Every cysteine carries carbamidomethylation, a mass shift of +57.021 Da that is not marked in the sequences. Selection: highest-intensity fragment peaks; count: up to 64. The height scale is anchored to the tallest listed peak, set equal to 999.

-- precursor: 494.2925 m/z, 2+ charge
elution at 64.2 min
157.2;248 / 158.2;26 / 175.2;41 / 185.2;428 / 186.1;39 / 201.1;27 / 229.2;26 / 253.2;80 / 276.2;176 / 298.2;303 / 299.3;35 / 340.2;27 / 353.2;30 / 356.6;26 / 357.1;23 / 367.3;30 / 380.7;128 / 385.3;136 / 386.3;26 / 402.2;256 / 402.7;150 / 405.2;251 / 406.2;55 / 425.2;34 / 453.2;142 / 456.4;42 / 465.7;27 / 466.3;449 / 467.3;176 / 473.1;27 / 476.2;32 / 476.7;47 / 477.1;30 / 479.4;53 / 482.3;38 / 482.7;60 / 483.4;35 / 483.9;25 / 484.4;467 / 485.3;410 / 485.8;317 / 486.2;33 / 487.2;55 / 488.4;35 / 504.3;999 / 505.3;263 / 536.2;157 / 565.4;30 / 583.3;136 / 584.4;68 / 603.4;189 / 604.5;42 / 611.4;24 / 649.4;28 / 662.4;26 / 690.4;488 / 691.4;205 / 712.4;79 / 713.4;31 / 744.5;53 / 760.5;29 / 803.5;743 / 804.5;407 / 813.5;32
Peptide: AILSVVETR, probability 99%
Chemical formula: C43H78N12O14; Precursor error: -5.7 ppm; Intensity explained: 74%; Cleavages seen: 7 of 8; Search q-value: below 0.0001; Protein match: V-type proton ATPase subunit a (AB1Y20_016542, A0AB34IBM3); Position in protein: 351-359; Measured neutral mass: 986.570 Da; Residues whose order the peaks leave open: A1-I2
Fragment assignments:
ion	m/z
y4	504.3
y7	803.5
y6	690.4
b5	484.4
b5-H2O	466.3
b2	185.2
y7 iso1	804.5
b3	298.2
y4 iso1	505.3
y7++	402.2
y3	405.2
a2 or y1-H2O	157.2
y6 iso1	691.4
y5	603.4
y2	276.2
b5-H2O iso1	467.3
b4	385.3
b6	583.3
b7	712.4
b6 iso1	584.4
y3 iso1	406.2
a5	456.4
y5 iso1	604.5
y1	175.2
b8	813.5
b7 iso1	713.4
b4-H2O	367.3
b6-H2O	565.4
b4 iso1	386.3

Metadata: Organism(s): Prymnesium parvum. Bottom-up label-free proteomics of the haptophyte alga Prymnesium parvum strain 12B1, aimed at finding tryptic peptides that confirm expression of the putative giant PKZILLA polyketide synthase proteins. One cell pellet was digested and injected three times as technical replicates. Enzymatic digestion was performed using trypsin. These are CID spectra acquired on Orbitrap Fusion. Fragment m/z values are accurate only to about 0.5.